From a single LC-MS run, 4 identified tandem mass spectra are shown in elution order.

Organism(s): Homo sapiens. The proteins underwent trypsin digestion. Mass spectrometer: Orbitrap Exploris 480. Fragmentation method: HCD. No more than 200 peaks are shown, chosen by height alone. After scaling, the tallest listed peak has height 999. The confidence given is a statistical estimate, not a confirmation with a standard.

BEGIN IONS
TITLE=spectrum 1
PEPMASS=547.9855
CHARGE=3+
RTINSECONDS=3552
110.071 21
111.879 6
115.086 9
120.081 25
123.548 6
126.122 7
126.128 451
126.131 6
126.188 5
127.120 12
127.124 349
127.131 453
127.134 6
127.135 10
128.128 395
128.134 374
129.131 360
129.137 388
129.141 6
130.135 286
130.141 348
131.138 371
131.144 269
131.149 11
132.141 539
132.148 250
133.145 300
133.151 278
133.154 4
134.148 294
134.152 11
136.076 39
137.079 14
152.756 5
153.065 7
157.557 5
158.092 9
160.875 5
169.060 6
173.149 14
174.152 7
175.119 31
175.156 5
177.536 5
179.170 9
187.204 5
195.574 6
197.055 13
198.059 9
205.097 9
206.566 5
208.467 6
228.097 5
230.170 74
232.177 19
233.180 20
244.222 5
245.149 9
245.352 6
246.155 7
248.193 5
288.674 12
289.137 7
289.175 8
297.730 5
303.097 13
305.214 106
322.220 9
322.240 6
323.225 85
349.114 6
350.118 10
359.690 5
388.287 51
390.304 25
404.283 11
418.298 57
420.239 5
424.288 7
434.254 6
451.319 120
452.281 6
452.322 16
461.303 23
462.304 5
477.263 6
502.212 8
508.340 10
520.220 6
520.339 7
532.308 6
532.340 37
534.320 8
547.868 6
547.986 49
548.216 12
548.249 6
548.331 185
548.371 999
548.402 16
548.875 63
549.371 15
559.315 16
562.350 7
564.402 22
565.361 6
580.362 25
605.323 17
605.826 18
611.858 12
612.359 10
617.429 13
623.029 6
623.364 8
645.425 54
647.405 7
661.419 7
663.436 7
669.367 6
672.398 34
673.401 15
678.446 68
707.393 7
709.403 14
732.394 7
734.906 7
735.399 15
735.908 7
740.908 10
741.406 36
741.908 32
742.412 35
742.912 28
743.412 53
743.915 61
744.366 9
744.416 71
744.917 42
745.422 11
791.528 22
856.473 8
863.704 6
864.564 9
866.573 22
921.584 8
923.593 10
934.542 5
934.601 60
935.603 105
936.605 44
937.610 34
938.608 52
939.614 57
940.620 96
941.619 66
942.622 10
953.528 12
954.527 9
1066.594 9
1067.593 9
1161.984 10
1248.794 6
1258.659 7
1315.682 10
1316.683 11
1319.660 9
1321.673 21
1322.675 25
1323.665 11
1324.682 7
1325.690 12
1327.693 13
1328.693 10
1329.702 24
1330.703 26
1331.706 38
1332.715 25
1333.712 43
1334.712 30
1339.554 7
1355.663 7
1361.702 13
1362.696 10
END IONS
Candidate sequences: {"[TMTpro]-DRLPFEEK[TMTpro]": 0.90}
Mass error: -2.2 ppm
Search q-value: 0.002
Residues whose order the peaks leave open: none
Peak annotations: 132.141 (reporter ion); 127.131 (reporter ion); 126.128 (reporter ion); 128.128 (reporter ion); 129.137 (reporter ion); 128.134 (reporter ion); 131.138 (reporter ion); 129.131 (reporter ion); 127.124 (reporter ion); 130.141 (reporter ion); 133.145 (reporter ion); 134.148 (reporter ion); 130.135 (reporter ion); 133.151 (reporter ion); 131.144 (reporter ion); 132.148 (reporter ion); 451.319 (y(1)); 305.214 (whole tag); 547.986 (precursor^3+); 672.398 (b(3)-NH3); 580.362 (y(2)); 120.081 (imm. F); 452.322 (y(1) isotope); 559.315 (b(2)-NH3); 673.401 (b(3)-NH3 isotope); 709.403 (y(3)); 611.858 (y(7)^2+); 953.528 (y(5)); 288.674 (b(2)^2+); 127.120 (reporter ion); 134.152 (reporter ion); 131.149 (reporter ion); 612.359 (y(7)^2+ isotope); 127.135 (reporter ion); 954.527 (y(5) isotope); 289.175 (b(2)^2+ isotope); 856.473 (y(4)); 562.350 (y(2)-H2O); 126.122 (reporter ion); 477.263 (y(5)^2+); 126.131 (reporter ion); 127.134 (reporter ion); 129.141 (reporter ion); 420.239 (b(1)); 133.154 (reporter ion)

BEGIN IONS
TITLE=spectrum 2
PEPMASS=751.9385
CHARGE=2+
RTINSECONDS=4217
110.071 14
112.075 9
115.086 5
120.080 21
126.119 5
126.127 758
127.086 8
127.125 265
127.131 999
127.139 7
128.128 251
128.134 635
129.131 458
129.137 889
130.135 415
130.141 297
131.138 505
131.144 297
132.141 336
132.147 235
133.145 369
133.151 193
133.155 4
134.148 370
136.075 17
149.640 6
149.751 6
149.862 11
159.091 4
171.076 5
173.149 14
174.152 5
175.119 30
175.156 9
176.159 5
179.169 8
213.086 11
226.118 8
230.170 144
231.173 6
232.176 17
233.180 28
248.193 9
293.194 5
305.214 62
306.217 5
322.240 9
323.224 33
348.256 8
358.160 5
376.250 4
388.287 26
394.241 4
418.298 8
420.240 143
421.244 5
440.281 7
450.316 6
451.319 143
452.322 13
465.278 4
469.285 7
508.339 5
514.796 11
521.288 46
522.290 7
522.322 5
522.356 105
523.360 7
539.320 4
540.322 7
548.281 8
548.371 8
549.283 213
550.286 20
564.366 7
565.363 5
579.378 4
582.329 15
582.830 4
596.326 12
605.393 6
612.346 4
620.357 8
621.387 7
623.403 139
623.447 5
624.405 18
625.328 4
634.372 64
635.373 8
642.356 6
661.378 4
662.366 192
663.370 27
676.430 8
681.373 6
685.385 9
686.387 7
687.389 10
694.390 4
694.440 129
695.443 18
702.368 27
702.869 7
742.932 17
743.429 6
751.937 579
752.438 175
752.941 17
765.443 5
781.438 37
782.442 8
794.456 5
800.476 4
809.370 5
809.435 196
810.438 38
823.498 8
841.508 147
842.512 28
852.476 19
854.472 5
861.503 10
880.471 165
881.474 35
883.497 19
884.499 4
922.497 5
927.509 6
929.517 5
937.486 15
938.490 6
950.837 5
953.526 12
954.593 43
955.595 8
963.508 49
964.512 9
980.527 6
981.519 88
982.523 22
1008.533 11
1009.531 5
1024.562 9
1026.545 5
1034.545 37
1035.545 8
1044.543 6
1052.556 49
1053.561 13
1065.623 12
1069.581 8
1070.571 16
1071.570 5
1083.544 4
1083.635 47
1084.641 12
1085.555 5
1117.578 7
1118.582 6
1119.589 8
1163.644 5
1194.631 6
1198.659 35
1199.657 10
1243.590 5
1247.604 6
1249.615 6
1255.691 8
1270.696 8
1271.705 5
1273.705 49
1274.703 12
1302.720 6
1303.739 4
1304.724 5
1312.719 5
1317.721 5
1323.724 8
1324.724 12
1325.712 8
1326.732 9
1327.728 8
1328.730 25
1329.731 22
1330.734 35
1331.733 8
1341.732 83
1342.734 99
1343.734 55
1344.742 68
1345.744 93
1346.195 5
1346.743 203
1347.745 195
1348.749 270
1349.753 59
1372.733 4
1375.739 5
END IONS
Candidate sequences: {"[TMTpro]-DEIFATAK[TMTpro]": 0.99}
Mass error: -0.9 ppm
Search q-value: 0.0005
Residues whose order the peaks leave open: none
Peak annotations: 127.131 (reporter ion); 129.137 (reporter ion); 126.127 (reporter ion); 128.134 (reporter ion); 751.937 (precursor^2+); 131.138 (reporter ion); 129.131 (reporter ion); 130.135 (reporter ion); 134.148 (reporter ion); 133.145 (reporter ion); 132.141 (reporter ion); 131.144 (reporter ion); 130.141 (reporter ion); 127.125 (reporter ion); 128.128 (reporter ion); 132.147 (reporter ion); 549.283 (b(2)); 809.435 (b(4)); 133.151 (reporter ion); 662.366 (b(3)); 752.438 (precursor^2+ isotope); 880.471 (b(5)); 841.508 (y(5)); 420.240 (b(1)); 451.319 (y(1)); 623.403 (y(3)); 694.440 (y(4)); 522.356 (y(2)); 981.519 (b(6)); 634.372 (a(3)); 305.214 (whole tag); 963.508 (b(6)-H2O); 1052.556 (b(7)); 1083.635 (y(7)); 521.288 (a(2)); 954.593 (y(6)); 810.438 (b(4) isotope); 781.438 (a(4)); 1034.545 (b(7)-H2O); 881.474 (b(5) isotope); 842.512 (y(5) isotope); 663.370 (b(3) isotope); 982.523 (b(6) isotope); 120.080 (imm. F); 550.286 (b(2) isotope); 852.476 (a(5)); 695.443 (y(4) isotope); 624.405 (y(3) isotope); 752.941 (precursor^2+ 2nd isotope); 742.932 (precursor-H2O^2+); 1053.561 (b(7) isotope); 452.322 (y(1) isotope); 953.526 (a(6)); 1084.641 (y(7) isotope); 1065.623 (y(7)-H2O); 964.512 (b(6)-H2O isotope); 1024.562 (a(7)); 823.498 (y(5)-H2O); 782.442 (a(4) isotope); 676.430 (y(4)-H2O); 1035.545 (b(7)-H2O isotope); 635.373 (a(3) isotope); 955.595 (y(6) isotope); 469.285 (y(6)-NH3^2+); 523.360 (y(2) isotope); 127.139 (reporter ion); 522.290 (a(2) isotope); 605.393 (y(3)-H2O); 743.429 (precursor-H2O^2+ isotope); 306.217 (whole tag isotope); 421.244 (b(1) isotope); 126.119 (reporter ion); 133.155 (reporter ion)

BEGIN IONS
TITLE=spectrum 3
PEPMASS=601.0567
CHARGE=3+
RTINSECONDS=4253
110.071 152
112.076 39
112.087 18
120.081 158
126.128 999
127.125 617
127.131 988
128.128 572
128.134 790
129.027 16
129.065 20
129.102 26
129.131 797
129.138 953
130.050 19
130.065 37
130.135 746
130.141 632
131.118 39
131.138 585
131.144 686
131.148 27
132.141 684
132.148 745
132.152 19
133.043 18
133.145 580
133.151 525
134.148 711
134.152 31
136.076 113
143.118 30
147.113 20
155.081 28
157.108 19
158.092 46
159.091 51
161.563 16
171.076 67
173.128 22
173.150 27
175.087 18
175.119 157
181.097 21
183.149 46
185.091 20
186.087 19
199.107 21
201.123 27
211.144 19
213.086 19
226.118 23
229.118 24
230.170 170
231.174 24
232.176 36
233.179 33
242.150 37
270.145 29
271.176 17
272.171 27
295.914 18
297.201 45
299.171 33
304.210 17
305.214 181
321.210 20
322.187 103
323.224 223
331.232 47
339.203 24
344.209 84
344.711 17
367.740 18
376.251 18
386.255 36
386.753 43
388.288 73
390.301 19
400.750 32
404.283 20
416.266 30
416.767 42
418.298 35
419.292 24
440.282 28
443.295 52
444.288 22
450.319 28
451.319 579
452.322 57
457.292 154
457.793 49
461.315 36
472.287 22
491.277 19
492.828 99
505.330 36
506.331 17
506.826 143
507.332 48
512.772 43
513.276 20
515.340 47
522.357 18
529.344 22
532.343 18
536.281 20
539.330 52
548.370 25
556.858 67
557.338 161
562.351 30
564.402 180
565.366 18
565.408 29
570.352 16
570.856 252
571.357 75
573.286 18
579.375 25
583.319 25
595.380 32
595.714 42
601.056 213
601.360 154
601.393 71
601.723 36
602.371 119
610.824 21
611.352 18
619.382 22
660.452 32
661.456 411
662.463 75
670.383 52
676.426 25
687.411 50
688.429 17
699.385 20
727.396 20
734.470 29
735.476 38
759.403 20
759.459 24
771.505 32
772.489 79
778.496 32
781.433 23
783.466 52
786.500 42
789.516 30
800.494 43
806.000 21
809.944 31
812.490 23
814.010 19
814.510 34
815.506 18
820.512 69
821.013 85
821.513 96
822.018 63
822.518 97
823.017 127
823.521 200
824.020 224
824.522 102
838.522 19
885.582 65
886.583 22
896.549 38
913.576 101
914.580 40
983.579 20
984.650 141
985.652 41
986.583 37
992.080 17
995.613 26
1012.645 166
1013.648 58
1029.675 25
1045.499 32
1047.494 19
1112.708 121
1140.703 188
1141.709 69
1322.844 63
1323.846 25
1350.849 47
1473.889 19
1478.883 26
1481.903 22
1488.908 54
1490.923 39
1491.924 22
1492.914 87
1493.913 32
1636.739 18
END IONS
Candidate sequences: {"[TMTpro]-RPEILVQPLK[TMTpro]": 0.99}
Mass error: +0.0 ppm
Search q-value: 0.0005
Residues whose order the peaks leave open: P2-E3
Peak annotations: 126.128 (reporter ion); 127.131 (reporter ion); 129.138 (reporter ion); 129.131 (reporter ion); 128.134 (reporter ion); 130.135 (reporter ion); 132.148 (reporter ion); 134.148 (reporter ion); 131.144 (reporter ion); 132.141 (reporter ion); 130.141 (reporter ion); 127.125 (reporter ion); 131.138 (reporter ion); 133.145 (reporter ion); 451.319 (y(1)); 128.128 (reporter ion); 133.151 (reporter ion); 661.456 (y(3)); 570.856 (b(7)^2+); 601.056 (precursor^3+); 1140.703 (b(7)); 305.214 (whole tag); 564.402 (y(2)); 1012.645 (b(6)); 457.292 (b(5)^2+); 506.826 (b(6)^2+); 984.650 (a(6)); 1112.708 (a(7)); 913.576 (b(5)); 492.828 (y(6)-NH3^2+); 344.209 (b(3)^2+); 772.489 (y(4)-NH3); 662.463 (y(3) isotope); 571.357 (b(7)^2+ isotope); 601.393 (precursor^3+ isotope); 1141.709 (b(7) isotope); 885.582 (a(5)); 1322.844 (y(9)-H2O); 1013.648 (b(6) isotope); 452.322 (y(1) isotope); 783.466 (b(4)-NH3); 670.383 (b(3)-NH3); 687.411 (b(3)); 457.793 (b(5)^2+ isotope); 507.332 (b(6)^2+ isotope); 1350.849 (b(9)); 331.232 (y(3)^2+); 183.149 (internal PL-CO); 800.494 (b(4)); 595.714 (precursor-NH3^3+ isotope); 985.652 (a(6) isotope); 914.580 (b(5) isotope); 896.549 (b(5)-NH3); 461.315 (b(1)); 601.723 (precursor^3+ 2nd isotope); 400.750 (b(4)^2+); 771.505 (y(4)-H2O); 595.380 (precursor-NH3^3+); 134.152 (reporter ion); 789.516 (y(4)); 565.408 (y(2) isotope); 131.148 (reporter ion); 995.613 (b(6)-NH3); 1323.846 (y(9)-H2O isotope); 339.203 (internal QPL); 226.118 (internal QP); 886.583 (a(5) isotope); 619.382 (b(8)^2+); 211.144 (internal PL); 132.152 (reporter ion); 112.087 (imm. R-NH3); 344.711 (b(3)^2+ isotope); 271.176 (b(2)-NH3^2+)

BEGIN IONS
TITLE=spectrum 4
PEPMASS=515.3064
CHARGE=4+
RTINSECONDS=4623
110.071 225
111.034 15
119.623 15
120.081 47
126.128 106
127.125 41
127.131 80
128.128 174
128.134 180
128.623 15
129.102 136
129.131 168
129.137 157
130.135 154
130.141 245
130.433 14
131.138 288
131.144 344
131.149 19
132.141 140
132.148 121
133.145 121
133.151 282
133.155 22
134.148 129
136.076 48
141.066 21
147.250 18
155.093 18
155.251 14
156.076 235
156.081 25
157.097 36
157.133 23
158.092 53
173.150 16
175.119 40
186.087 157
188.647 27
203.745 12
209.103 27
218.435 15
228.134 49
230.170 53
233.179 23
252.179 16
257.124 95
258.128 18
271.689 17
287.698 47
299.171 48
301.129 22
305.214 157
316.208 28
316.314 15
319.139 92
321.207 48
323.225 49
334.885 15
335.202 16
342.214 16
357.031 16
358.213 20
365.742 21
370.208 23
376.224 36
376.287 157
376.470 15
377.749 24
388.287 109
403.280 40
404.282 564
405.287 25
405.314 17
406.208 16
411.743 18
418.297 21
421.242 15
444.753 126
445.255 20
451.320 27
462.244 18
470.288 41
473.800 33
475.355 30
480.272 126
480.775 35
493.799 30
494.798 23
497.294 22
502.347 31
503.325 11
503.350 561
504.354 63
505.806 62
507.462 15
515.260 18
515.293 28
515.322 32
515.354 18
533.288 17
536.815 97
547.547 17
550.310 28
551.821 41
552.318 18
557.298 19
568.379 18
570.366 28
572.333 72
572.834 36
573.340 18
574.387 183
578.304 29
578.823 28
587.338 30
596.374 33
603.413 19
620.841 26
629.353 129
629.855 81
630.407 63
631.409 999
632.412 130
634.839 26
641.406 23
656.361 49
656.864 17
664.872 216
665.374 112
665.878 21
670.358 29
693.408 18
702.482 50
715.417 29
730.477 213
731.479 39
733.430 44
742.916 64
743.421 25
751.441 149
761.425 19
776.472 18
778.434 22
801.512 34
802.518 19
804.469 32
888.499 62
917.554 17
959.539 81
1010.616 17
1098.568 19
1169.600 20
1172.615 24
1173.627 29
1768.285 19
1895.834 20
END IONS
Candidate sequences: {"[TMTpro]-VVAGVANALAHK[TMTpro]YH": 0.99}
Mass error: -3.2 ppm
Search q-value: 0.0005
Residues whose order the peaks leave open: none
Peak annotations: 631.409 (b(4)); 404.282 (b(1)); 503.350 (b(2)); 131.144 (reporter ion); 131.138 (reporter ion); 133.151 (reporter ion); 130.141 (reporter ion); 156.076 (y(1)); 110.071 (imm. H); 664.872 (y(9)^2+); 730.477 (b(5)); 574.387 (b(3)); 128.134 (reporter ion); 128.128 (reporter ion); 129.131 (reporter ion); 376.287 (a(1)); 186.087 (internal AN); 129.137 (reporter ion); 305.214 (whole tag); 130.135 (reporter ion); 751.441 (y(3)); 132.141 (reporter ion); 129.102 (internal GV-CO); 632.412 (b(4) isotope); 134.148 (reporter ion); 629.353 (y(8)^2+); 480.272 (y(5)^2+); 444.753 (y(4)^2+); 132.148 (reporter ion); 133.145 (reporter ion); 665.374 (y(9)^2+ isotope); 126.128 (reporter ion); 536.815 (y(6)^2+); 257.124 (internal ANA); 319.139 (y(2)); 959.539 (y(5)); 629.855 (y(8)^2+ isotope); 127.131 (reporter ion); 572.333 (y(7)^2+); 742.916 (y(11)^2+); 504.354 (b(2) isotope); 888.499 (y(4)); 158.092 (internal AN-CO); 702.482 (a(5)); 228.134 (internal VAG); 656.361 (y(9)-NH3^2+); 299.171 (internal NAL); 136.076 (imm. Y); 733.430 (y(3)-H2O); 127.125 (reporter ion); 731.479 (b(5) isotope); 376.224 (y(3)^2+); 572.834 (y(7)^2+ isotope); 157.097 (internal GV); 480.775 (y(5)^2+ isotope); 801.512 (b(6)); 596.374 (internal K[TMTpro]Y); 804.469 (internal AHK[TMTpro]Y); 475.355 (a(2)); 570.366 (internal HK[TMTpro]); 209.103 (internal AH); 620.841 (y(8)-NH3^2+); 405.287 (b(1) isotope); 743.421 (y(11)^2+ isotope); 370.208 (internal ANAL); 641.406 (internal AHK[TMTpro]); 301.129 (y(2)-H2O); 133.155 (reporter ion); 778.434 (y(12)^2+); 665.878 (y(9)^2+ 2nd isotope); 445.255 (y(4)^2+ isotope); 358.213 (y(6)^3+); 603.413 (a(4)); 802.518 (b(6) isotope); 131.149 (reporter ion); 573.340 (y(7)^2+ 2nd isotope); 568.379 (internal K[TMTpro]Y-CO); 258.128 (internal ANA isotope); 656.864 (y(9)-NH3^2+ isotope)